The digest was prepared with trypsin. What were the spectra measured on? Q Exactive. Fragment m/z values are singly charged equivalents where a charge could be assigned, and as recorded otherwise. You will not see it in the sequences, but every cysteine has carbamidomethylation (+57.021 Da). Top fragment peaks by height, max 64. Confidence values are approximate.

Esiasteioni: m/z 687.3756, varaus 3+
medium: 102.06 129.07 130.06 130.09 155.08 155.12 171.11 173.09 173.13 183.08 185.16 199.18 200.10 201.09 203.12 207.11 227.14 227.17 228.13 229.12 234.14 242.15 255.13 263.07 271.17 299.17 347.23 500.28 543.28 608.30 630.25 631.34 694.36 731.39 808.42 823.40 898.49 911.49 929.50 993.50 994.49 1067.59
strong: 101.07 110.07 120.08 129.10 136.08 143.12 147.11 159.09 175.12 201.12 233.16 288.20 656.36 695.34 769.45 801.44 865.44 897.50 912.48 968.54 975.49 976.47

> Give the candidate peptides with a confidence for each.
  KADEVLLQAVQGISNM(ox)ISK (99%)

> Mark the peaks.
Imm-Q 101.07, Imm-E 102.06, y1-H2O 129.10, y1-NH3 130.09, y1 147.11, y2 234.14, internal-QAV 299.17, y3 347.23, b5 543.28, y5 608.30, y6-CH4SO 631.34, b6 656.36, y13-NH3(2+) 694.36, y6 695.34, b7 769.45, y8-CH4SO 801.44, y7 808.42, y8 865.44, b8 897.50, y9-CH4SO 929.50, b9 968.54, y9-H2O 975.49, y9-NH3 976.47, y9 993.50

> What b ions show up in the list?
b5, b6, b7, b8 and b9.

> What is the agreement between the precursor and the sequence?
The m/z calculates to 687.3734, so the error is +3.2 ppm.

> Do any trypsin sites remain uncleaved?
1 skipped, after K1.